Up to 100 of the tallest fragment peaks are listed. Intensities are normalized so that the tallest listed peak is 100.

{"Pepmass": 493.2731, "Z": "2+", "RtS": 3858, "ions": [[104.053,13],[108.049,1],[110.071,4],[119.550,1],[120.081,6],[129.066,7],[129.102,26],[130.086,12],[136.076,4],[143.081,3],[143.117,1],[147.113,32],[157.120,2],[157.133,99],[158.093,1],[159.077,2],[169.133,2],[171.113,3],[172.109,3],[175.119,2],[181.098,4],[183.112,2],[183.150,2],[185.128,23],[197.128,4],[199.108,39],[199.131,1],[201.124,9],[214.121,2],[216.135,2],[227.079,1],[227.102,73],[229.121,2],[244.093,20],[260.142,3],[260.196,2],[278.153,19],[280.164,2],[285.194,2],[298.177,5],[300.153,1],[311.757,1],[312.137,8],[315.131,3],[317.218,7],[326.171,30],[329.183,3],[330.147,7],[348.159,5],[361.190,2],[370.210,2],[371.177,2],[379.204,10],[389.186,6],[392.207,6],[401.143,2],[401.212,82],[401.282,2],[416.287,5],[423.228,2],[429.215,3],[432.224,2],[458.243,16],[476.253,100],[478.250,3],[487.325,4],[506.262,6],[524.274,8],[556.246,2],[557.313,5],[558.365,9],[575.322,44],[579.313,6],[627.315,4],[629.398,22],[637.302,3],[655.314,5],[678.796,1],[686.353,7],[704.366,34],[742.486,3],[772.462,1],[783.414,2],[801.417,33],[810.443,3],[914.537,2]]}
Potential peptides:
- ALPEVPTMK (confidence 99%)
Modifications: none
Theoretical neutral mass: 984.5314 Da
Mass error: +0.2 ppm
Bond coverage: 7 of 8
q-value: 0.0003
Precursor neutral mass: 984.532 Da
Fragment matches: 104.05 [imm M], 129.10 [y1-H2O], 130.09 [y1-NH3], 147.11 [y1], 157.13 [a2], 169.13 [int VP-CO], 171.11 [int PT-CO], 181.10 [int PT-H2O], 185.13 [b2], 197.13 [int VP], 199.11 [int PT], 227.10 [int PE], 260.14 [y2-H2O], 278.15 [y2], 280.16 [int VPT-H2O], 298.18 [int VPT], 312.14 [int PTM-H2O], 326.17 [int PEV], 330.15 [int PTM], 361.19 [y3-H2O], 379.20 [y3], 392.21 [y7-H2O++], 401.21 [y7++], 429.22 [int VPTM], 458.24 [y4-H2O], 476.25 [y4], 524.27 [int PEVPT], 557.31 [y5-H2O], 575.32 [y5], 655.31 [int PEVPTM], 686.35 [y6-H2O], 704.37 [y6], 783.41 [y7-H2O], 801.42 [y7]
Another precursor seems to contribute: AGDIAAAVGLK (2+), giving 129.07 [b2], 244.09 [b3], 260.20 [y2], 317.22 [y3], 416.29 [y4], 487.33 [y5], 558.37 [y6], 629.40 [y7], 742.49 [y8], 914.54 [y10]

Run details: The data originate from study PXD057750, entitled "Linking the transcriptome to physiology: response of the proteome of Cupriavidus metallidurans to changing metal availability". The sample is from Cupriavidus metallidurans CH34. Conditions of this sample: medium: Tris-buffered mineral salt medium with sodium gluconate. The digestion used trypsin. Tandem mass spectra were obtained on Orbitrap Exploris 480 by means of HCD fragmentation.